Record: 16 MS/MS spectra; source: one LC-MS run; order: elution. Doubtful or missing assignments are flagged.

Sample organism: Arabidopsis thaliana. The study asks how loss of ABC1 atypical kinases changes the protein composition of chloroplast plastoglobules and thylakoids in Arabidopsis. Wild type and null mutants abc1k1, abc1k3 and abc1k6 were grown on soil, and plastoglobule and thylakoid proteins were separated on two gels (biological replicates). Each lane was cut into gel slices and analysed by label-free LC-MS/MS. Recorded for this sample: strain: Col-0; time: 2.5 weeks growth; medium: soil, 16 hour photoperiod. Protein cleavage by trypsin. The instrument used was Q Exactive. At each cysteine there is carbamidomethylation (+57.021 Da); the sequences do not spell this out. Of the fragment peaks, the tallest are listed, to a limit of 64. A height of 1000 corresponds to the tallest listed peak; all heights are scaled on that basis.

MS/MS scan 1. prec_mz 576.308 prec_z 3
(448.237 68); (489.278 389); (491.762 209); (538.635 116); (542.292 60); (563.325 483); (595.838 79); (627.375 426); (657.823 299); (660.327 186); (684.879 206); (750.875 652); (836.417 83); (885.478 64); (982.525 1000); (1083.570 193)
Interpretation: IISVACTPPKPDTAEK
Match confidence: 90%
Alternatives: none
PTMs: only the fixed ones
Chemical formula: C75H127N19O25S
Peak identities: 448.237 y4+ | 491.762 y9++ | 542.292 y10++ | 657.823 y12++ | 660.327 y6+ | 750.875 y14++ | 885.478 y8+ | 982.525 y9+ | 1083.570 y10+

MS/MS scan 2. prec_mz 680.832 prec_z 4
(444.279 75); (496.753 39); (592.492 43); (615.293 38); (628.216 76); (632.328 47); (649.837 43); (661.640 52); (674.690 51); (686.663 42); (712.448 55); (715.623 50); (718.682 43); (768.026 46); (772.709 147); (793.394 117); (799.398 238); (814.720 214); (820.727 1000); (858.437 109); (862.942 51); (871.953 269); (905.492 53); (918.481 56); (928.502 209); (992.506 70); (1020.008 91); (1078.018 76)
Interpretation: FLGSYDSSDKEKEELSEM[Oxidation]GKPVTK
Match confidence: 60%
Alternatives: none
Peak identities: 444.279 y4+ | 496.753 y9++ | 772.709 y20+++ | 820.727 y22+++ | 905.492 y8+ | 992.506 y9+

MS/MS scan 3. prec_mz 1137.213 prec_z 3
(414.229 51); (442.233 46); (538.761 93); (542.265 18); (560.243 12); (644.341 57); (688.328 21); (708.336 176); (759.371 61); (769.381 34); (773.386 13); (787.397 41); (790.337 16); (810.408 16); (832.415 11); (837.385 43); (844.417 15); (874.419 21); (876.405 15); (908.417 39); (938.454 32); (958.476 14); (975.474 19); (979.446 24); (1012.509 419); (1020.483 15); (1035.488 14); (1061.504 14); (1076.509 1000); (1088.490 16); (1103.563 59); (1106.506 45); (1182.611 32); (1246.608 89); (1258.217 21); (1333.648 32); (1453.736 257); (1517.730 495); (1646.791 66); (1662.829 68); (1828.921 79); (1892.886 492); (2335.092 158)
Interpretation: SIASNSQVSTKPTDM[Oxidation]VTEPSSGIPAAEPSTM[Oxidation]TR
Match confidence: 90%
Alternatives: none
PTMs: oxidation on M15 and oxidation on M31
Chemical formula: C139H233N39O56S2
Peak identities: 442.233 int KPTD | 538.761 y10++ | 542.265 b6-H2O+ | 560.243 int PTDM[Oxidation]V | 644.341 y6-CH4SO+ | 688.328 b7+ | 708.336 y6+ | 759.371 y15++ | 769.381 b8-H2O+ | 773.386 y7-CH4SO+ | 787.397 b8+ | 837.385 y7+ | 844.417 y8-CH4SO+ | 874.419 b9+ | 908.417 y8+ | 938.454 b18-NH3++ | 975.474 b10+ | 979.446 y9+ | 1012.509 y10-CH4SO+ | 1076.509 y10+ | 1103.563 b11+ | 1182.611 b12-H2O+ | 1246.608 y12+ | 1333.648 y13+ | 1453.736 y15-CH4SO+ | 1517.730 y15+ | 1646.791 y16+ | 1662.829 b16+ | 1892.886 b18+

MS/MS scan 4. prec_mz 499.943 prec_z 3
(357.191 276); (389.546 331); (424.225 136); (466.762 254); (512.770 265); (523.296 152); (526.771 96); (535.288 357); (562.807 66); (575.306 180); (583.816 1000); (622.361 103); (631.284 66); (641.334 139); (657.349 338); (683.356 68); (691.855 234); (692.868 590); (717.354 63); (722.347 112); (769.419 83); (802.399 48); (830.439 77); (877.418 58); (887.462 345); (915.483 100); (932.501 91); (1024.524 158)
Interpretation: IAFPHLYNNRPR
Match confidence: 90%
Alternatives: none
PTMs: none
Chemical formula: C69H104N22O16
Peak identities: 389.546 y9+++ | 466.762 y7++ | 526.771 b9-H2O++ | 535.288 y8++ | 575.306 y9-NH3++ | 583.816 y9++ | 657.349 y10++ | 692.868 y11++ | 802.399 y6-NH3+ | 915.483 y7-NH3+ | 932.501 y7+

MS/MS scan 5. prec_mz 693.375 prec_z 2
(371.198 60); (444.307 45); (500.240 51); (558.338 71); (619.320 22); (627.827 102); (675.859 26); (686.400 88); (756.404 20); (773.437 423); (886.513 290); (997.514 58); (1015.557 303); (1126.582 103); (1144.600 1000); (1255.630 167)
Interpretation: LQEELSQNGIVR
Match confidence: 99%
Alternatives: none
PTMs: none
Chemical formula: C58H100N18O21
Peak identities: 371.198 b3+ | 500.240 b4+ | 558.338 y5+ | 627.827 y11-H2O++ | 686.400 y6+ | 756.404 y7-NH3+ | 773.437 y7+ | 886.513 y8+ | 1015.557 y9+ | 1126.582 y10-H2O+ | 1144.600 y10+ | 1255.630 y11-NH3+

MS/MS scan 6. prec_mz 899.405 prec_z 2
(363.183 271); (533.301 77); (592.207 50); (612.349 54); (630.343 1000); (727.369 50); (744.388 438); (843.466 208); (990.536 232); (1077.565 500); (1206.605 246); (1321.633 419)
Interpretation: ASGNM[Oxidation]DESFVNPGISEK
Match confidence: 99%
Alternatives: none
PTMs: oxidation on M5
Chemical formula: C74H116N20O30S
Peak identities: 363.183 y3+ | 533.301 y5+ | 592.207 b6+ | 612.349 y6-H2O+ | 630.343 y6+ | 727.369 y7-NH3+ | 744.388 y7+ | 843.466 y8+ | 990.536 y9+ | 1077.565 y10+ | 1206.605 y11+ | 1321.633 y12+

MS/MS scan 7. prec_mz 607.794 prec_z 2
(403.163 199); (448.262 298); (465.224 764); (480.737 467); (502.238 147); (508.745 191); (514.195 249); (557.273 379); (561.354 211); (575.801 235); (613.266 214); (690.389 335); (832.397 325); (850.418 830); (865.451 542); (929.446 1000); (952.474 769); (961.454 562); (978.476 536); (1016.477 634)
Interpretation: TPSPFM[Oxidation]EYVK
Match confidence: 90%
Alternatives: none
PTMs: oxidation on M6
Chemical formula: C56H83N11O17S
Peak identities: 465.224 y7++ | 508.745 y8++ | 557.273 y9++ | 832.397 y6+ | 865.451 y7-CH4SO+ | 929.446 y7+ | 1016.477 y8+

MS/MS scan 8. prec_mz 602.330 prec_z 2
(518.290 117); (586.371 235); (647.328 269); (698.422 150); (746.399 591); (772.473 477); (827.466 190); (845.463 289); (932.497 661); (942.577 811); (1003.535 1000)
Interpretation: SLASVVEELEK
Match confidence: 99%
Alternatives: none
PTMs: none
Chemical formula: C52H90N12O20
Peak identities: 518.290 y4+ | 647.328 y5+ | 746.399 y6+ | 827.466 y7-H2O+ | 845.463 y7+ | 932.497 y8+ | 1003.535 y9+

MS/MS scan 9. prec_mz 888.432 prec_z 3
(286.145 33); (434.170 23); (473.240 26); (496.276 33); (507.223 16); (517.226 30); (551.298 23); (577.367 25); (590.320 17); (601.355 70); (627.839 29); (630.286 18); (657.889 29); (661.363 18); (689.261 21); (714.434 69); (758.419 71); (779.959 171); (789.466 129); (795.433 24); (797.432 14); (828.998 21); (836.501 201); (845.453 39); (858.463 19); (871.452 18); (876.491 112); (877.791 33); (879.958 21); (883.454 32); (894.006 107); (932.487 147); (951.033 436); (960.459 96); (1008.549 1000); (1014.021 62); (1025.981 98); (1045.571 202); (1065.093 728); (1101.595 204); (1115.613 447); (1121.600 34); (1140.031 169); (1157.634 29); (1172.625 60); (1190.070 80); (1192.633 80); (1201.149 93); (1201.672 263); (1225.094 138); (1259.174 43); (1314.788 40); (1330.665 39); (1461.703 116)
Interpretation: LTAVDLMAYSHMDNPQSPDFLLGK
Match confidence: 90%
Alternatives: none
PTMs: none
Chemical formula: C118H183N29O37S2
Peak identities: 551.298 y10++ | 577.367 y5+ | 789.466 y7+ | 797.432 b8-H2O+ | 858.463 y8-H2O+ | 876.491 y8+ | 960.459 y17++ | 1025.981 y18++ | 1101.595 y10+ | 1140.031 y20++ | 1225.094 y22++ | 1330.665 y12+ | 1461.703 y13+

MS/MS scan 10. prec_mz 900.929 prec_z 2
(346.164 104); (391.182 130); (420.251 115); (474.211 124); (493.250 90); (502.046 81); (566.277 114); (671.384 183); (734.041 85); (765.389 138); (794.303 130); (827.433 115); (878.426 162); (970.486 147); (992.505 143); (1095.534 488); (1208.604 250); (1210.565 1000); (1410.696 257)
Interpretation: WGFTVDGDDLFQSVSK
Match confidence: 90%
Alternatives: none
PTMs: none
Chemical formula: C82H117N19O27
Peak identities: 391.182 b3+ | 420.251 y4+ | 1095.534 y10+ | 1210.565 y11+ | 1410.696 y13+

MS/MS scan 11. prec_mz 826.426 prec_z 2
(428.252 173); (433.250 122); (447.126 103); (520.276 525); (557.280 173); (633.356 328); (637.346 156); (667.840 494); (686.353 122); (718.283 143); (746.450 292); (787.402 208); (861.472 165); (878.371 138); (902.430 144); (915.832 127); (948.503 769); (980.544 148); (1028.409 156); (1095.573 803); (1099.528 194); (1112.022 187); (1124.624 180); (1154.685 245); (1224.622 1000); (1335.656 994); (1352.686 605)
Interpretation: LWQEFSDIISQASK
Match confidence: 99%
Alternatives: none
PTMs: none
Chemical formula: C75H114N18O24
Peak identities: 433.250 y4+ | 520.276 y5+ | 557.280 b4+ | 633.356 y6+ | 667.840 y12-H2O++ | 746.450 y7+ | 861.472 y8+ | 948.503 y9+ | 1095.573 y10+ | 1224.622 y11+ | 1335.656 y12-NH3+ | 1352.686 y12+

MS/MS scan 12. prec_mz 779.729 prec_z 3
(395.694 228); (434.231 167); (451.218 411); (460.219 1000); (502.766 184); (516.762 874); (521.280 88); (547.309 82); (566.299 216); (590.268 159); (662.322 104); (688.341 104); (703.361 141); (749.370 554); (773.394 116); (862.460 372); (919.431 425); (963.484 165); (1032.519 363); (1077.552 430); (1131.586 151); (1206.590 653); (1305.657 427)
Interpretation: HLSDHLSELVENTLSDLEASK
Match confidence: 99%
Alternatives: none
PTMs: none
Chemical formula: C99H161N27O38
Peak identities: 395.694 b7++ | 434.231 y4+ | 451.218 b8-H2O++ | 460.219 b8++ | 516.762 b9++ | 547.309 y5+ | 566.299 b10++ | 590.268 b5+ | 703.361 b6+ | 749.370 y7+ | 862.460 y8+ | 919.431 b8+ | 963.484 y9+ | 1032.519 b9+ | 1077.552 y10+ | 1131.586 b10+ | 1206.590 y11+ | 1305.657 y12+

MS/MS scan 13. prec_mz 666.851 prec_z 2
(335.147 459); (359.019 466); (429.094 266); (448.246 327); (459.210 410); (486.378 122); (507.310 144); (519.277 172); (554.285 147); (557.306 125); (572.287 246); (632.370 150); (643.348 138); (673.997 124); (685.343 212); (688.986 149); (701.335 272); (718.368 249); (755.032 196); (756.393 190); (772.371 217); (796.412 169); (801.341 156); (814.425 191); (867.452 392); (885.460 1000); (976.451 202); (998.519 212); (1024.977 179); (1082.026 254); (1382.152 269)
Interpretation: SLEEIELALTSGA
Match confidence: 90%
Alternatives: none
PTMs: none
Chemical formula: C57H97N13O23
Peak identities: 448.246 y5+ | 459.210 b4+ | 519.277 y6+ | 554.285 b5-H2O+ | 572.287 b5+ | 632.370 y7+ | 701.335 b6+ | 796.412 b7-H2O+ | 814.425 b7+ | 867.452 b8-H2O+ | 885.460 b8+

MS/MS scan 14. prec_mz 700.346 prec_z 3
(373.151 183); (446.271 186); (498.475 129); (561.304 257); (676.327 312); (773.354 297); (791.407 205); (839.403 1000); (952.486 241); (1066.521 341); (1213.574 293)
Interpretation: ATEPQM[Oxidation]VLFNIYDDWLK
Match confidence: 99%
Alternatives: none
PTMs: oxidation on M6
Chemical formula: C97H143N21O29S
Peak identities: 446.271 y3+ | 561.304 y4+ | 676.327 y5+ | 773.354 b7+ | 839.403 y6+ | 952.486 y7+ | 1066.521 y8+ | 1213.574 y9+

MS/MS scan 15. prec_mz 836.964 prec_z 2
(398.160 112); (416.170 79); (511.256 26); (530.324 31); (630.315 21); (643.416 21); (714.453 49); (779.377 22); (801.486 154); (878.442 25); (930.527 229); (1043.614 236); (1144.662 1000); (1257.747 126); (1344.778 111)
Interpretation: DVNSITLESALELLR
Match confidence: 99%
Alternatives: none
PTMs: none
Chemical formula: C72H125N19O26
Peak identities: 511.256 b5-H2O+ | 630.315 b6+ | 643.416 y5+ | 714.453 y6+ | 801.486 y7+ | 930.527 y8+ | 1043.614 y9+ | 1144.662 y10+ | 1257.747 y11+ | 1344.778 y12+

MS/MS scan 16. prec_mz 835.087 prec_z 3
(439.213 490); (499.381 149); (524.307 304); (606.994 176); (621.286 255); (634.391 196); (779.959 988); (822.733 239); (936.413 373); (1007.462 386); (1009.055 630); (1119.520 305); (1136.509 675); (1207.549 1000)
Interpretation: [Gln->pyro-Glu]-QLVDIVGSM[Oxidation]LQIAEADSLEESTR
Match confidence: 90%
Alternatives: none
PTMs: cyclisation to pyroglutamate on the N-terminus and oxidation on M9
Chemical formula: C105H175N27O41S
Peak identities: 439.213 b4+ | 621.286 y5+ | 936.413 y8+ | 1007.462 y9+ | 1136.509 y10+ | 1207.549 y11+